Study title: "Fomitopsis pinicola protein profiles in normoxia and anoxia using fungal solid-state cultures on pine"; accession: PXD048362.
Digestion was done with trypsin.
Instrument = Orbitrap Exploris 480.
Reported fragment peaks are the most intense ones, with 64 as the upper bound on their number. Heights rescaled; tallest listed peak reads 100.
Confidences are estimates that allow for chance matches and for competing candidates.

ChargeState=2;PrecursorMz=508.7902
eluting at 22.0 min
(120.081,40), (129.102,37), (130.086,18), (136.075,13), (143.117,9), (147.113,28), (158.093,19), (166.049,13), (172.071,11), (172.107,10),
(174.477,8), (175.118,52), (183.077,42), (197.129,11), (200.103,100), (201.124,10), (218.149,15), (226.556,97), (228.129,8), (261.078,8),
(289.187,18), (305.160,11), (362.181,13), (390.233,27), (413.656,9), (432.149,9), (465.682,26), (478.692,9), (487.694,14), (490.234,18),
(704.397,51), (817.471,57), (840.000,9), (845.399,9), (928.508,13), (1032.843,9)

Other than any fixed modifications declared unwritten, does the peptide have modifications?
None.

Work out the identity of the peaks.
- y1+ +K, 147.113
- y2+ +A, 218.149
- y3+ +A, 289.187
- y4+ +T, 390.233
- y7+ +SNI, 704.397
- y8+ +I, 817.471
- b2+ +AQ, 200.103
- y1-H2O+, 129.102
- y1-NH3+, 130.086
- y2-NH3+, 201.124
- y9-NH3+, 928.508
- b2-NH3+, 183.077
- a2+, 172.107

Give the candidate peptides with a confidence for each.
AQISNITAAK
How sure: very strong
Other contenders: nothing close